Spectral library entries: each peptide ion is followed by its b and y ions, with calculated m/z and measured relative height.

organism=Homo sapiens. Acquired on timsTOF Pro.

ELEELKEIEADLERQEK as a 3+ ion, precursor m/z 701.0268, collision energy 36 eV
<peaks>
1487.770 18 (y12+)
1230.632 43 (y10+)
1117.548 33 (y9+)
988.506 39 (y8+)
986.515 75 (y16++)
929.973 52 (y15++)
917.469 15 (y7+)
871.441 33 (b7+)
865.452 34 (y14++)
849.433 57 (b14++)
802.442 66 (y6+)
800.931 38 (y13++)
744.389 51 (y12++)
742.398 68 (b6+)
689.358 100 (y5+)
680.341 39 (y11++)
650.319 49 (b11++)
615.820 45 (y10++)
614.303 45 (b5+)
560.315 54 (y4+)
501.219 26 (b4+)
404.214 51 (y3+)
401.725 72 (y6++)
372.177 43 (b3+)
</peaks>

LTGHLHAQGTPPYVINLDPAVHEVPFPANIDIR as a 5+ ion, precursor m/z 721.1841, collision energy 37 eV
<peaks>
1141.636 35 (y10+)
1042.568 29 (y9+)
1016.527 38 (b10+)
895.465 21 (y16++)
858.458 45 (b8+)
837.952 48 (y15++)
798.447 47 (y7+)
789.425 42 (y14++)
736.886 34 (b14++)
704.373 63 (y12++)
687.352 38 (b13++)
571.322 59 (y10++)
508.767 100 (b10++)
330.185 49 (b6++)
</peaks>

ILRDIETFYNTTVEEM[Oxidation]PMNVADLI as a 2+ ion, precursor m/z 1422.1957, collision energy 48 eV
<peaks>
1376.644 23 (y12+)
1366.700 13 (b11+)
1277.575 21 (y11+)
1265.652 56 (b10+)
1151.609 79 (b9+)
1148.533 25 (y10+)
1019.490 10 (y9+)
872.455 82 (y8+)
740.430 62 (b6+)
644.361 90 (y6+)
611.388 100 (b5+)
</peaks>

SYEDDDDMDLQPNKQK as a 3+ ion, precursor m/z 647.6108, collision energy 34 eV
<peaks>
1561.680 28 (y13+)
1101.572 38 (y9+)
970.532 44 (y8+)
855.505 14 (y7+)
845.865 37 (y14++)
781.344 47 (y13++)
666.317 64 (y11++)
614.362 66 (y5+)
608.803 100 (y10++)
517.309 39 (y4+)
403.266 52 (y3+)
251.103 48 (b2+)
</peaks>

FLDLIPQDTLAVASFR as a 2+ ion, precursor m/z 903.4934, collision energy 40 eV
<peaks>
1204.632 76 (y11+)
1107.579 36 (y10+)
1043.541 23 (b9+)
979.521 46 (y9+)
864.494 65 (y8+)
763.446 46 (y7+)
699.408 31 (b6+)
650.362 57 (y6+)
602.355 67 (b5+)
489.271 66 (b4+)
376.187 100 (b3+)
261.160 22 (b2+)
</peaks>

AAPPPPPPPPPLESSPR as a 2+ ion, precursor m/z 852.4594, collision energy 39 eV
<peaks>
1367.732 46 (y13+)
1270.679 52 (y12+)
1076.573 46 (y10+)
688.362 31 (y6+)
628.345 100 (b7+)
</peaks>

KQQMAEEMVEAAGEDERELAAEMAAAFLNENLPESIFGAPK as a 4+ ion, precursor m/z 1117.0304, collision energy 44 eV
<peaks>
1528.801 20 (y14+)
1415.717 30 (y13+)
1403.629 62 (b13+)
1360.104 52 (b25++)
1301.674 47 (y12+)
1275.571 48 (b11+)
1223.547 60 (b22++)
1172.631 51 (y11+)
1159.025 41 (b21++)
1123.507 100 (b20++)
1087.988 76 (b19++)
1075.491 36 (b9+)
1058.588 73 (y10+)
1031.446 23 (b18++)
945.504 93 (y9+)
719.409 67 (y7+)
651.340 47 (y12++)
632.377 34 (y6+)
602.770 75 (b10++)
519.293 67 (y5+)
315.203 67 (y3+)
</peaks>

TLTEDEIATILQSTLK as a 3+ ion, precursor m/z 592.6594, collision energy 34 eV
<peaks>
1331.742 30 (y12+)
974.588 91 (y9+)
903.551 88 (y8+)
802.503 40 (y7+)
802.383 50 (b7+)
689.419 51 (y6+)
689.299 100 (b6+)
576.335 29 (y5+)
560.256 58 (b5+)
448.277 53 (y4+)
361.245 72 (y3+)
</peaks>

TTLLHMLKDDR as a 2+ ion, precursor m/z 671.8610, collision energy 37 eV
<peaks>
1168.603 24 (b10+)
1053.576 41 (b9+)
1027.535 41 (y8+)
914.451 100 (y7+)
810.454 40 (b7+)
777.392 43 (y6+)
697.370 51 (b6+)
646.352 61 (y5+)
566.330 65 (b5+)
533.268 86 (y4+)
405.173 39 (y3+)
316.187 60 (b3+)
290.146 63 (y2+)
</peaks>

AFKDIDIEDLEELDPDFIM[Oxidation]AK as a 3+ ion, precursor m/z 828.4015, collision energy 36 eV
<peaks>
1289.626 77 (b11+)
1194.571 28 (y10+)
1160.583 54 (b10+)
1065.529 19 (y9+)
1047.499 48 (b9+)
952.444 60 (y8+)
932.472 25 (b8+)
837.417 60 (y7+)
803.430 51 (b7+)
740.365 50 (y6+)
718.853 69 (y12++)
709.838 69 (b12++)
690.346 51 (b6+)
662.310 100 (y11++)
625.338 62 (y5+)
580.795 46 (b10++)
575.319 46 (b5+)
524.253 78 (b9++)
478.269 60 (y4+)
462.235 44 (b4+)
419.212 54 (y7++)
</peaks>

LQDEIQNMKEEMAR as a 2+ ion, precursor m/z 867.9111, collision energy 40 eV
<peaks>
1378.645 28 (y11+)
1136.519 67 (y9+)
1008.460 18 (y8+)
972.445 60 (b8+)
763.377 52 (y6+)
727.362 32 (b6+)
635.282 77 (y5+)
599.304 100 (b5+)
506.239 35 (y4+)
486.219 76 (b4+)
377.197 59 (y3+)
357.177 82 (b3+)
</peaks>

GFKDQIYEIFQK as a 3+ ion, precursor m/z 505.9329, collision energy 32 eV
<peaks>
827.430 53 (y6+)
689.362 17 (b6+)
664.366 44 (y5+)
576.278 100 (b5+)
535.324 72 (y4+)
448.219 73 (b4+)
422.240 66 (y3+)
333.192 45 (b3+)
</peaks>